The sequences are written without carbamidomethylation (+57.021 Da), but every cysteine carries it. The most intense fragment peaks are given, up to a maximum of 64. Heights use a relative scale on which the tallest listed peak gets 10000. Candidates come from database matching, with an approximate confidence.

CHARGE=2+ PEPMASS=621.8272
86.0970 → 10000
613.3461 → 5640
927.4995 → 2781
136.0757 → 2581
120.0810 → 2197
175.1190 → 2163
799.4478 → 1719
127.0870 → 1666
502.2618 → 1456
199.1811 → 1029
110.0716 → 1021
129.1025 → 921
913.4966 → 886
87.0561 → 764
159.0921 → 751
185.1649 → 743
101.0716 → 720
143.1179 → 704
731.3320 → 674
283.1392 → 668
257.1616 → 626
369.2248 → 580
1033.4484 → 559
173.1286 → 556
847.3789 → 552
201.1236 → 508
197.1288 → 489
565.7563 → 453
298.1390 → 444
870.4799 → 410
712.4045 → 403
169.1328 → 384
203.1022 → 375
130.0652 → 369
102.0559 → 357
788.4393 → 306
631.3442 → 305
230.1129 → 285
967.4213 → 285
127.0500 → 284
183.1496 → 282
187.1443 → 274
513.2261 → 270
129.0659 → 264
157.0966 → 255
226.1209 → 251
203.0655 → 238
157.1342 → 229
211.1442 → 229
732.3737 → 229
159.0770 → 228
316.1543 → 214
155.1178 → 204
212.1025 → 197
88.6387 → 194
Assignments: 86.10: imm. L/I; 613.35: y5; 927.50: y9; 120.08: imm. F; 175.12: y1; 799.45: y7; 101.07: internal GA-28; 369.22: y3; 173.13: internal SL-28; 201.12: internal SL; 197.13: internal VP; 298.14: b3-18; 870.48: y8; 712.40: y6; 169.13: internal VP-28; 513.23: b6-18; 129.07: internal GA; 203.07: b2; 159.08: internal AS; 316.15: b3
Proposed sequence: DSLGASVPFPPR [0.99]
Formula: C56H87N15O17 | Monoisotopic mass: 1241.6404 Da | Precursor neutral mass: 1241.640 Da

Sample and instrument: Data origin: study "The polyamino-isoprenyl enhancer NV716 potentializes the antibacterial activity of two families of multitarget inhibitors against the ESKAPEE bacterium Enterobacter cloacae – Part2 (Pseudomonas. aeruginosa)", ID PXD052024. The sample was taken from Pseudomonas aeruginosa BWHPSA046. Experimental condition: strain: PAO1; material: total cell lysate; extract: streptavidin enrichment of desthiobiotin-clicked proteins. Peptides were produced with trypsin as the protease. Instrument: Q Exactive Plus. Note that fragments of known charge are reported as if singly charged.